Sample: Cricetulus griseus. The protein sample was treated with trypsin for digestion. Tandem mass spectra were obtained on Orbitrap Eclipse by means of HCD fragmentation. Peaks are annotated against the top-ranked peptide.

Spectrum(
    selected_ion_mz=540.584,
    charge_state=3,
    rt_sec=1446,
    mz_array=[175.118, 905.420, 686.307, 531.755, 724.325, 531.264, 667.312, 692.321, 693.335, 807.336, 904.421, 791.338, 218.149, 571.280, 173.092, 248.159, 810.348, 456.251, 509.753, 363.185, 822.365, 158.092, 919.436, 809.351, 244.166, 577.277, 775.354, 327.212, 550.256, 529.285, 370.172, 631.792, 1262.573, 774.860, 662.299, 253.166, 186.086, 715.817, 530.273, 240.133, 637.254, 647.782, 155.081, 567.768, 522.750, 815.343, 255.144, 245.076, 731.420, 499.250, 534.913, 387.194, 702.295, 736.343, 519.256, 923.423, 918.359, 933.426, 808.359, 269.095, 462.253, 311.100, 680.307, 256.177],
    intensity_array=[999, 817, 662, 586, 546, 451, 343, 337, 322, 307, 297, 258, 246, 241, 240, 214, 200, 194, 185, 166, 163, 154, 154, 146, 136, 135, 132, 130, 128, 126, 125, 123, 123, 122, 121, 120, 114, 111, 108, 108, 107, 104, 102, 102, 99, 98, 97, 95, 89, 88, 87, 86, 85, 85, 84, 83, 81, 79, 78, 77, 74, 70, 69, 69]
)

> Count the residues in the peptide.
Number of residues: 15.

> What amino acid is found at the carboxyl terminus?
K (lysine).

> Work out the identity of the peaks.
218.15 -> y2, 662.30 -> y6, 791.34 -> y7, 919.44 -> y8, 509.75 -> y9^2, 1262.57 -> y11, 631.79 -> y11^2, 667.31 -> y12^2, 724.33 -> y13^2, 774.86 -> y14^2, 173.09 -> b2, 387.19 -> y4-NH3, 715.82 -> y13-NH3^2, 155.08 -> b2-H2O, 534.91 -> p-NH3^3

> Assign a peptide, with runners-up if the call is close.
ATNAEDVKEEEGEAK [near certain]
Likely co-fragmented peptide: RVAEDDEDDDVDTK (3+), giving 248.16 -> y2, 256.18 -> b2, 327.21 -> b3, 363.19 -> y3, 462.25 -> y4, 571.28 -> b5, 686.31 -> b6, 807.34 -> y7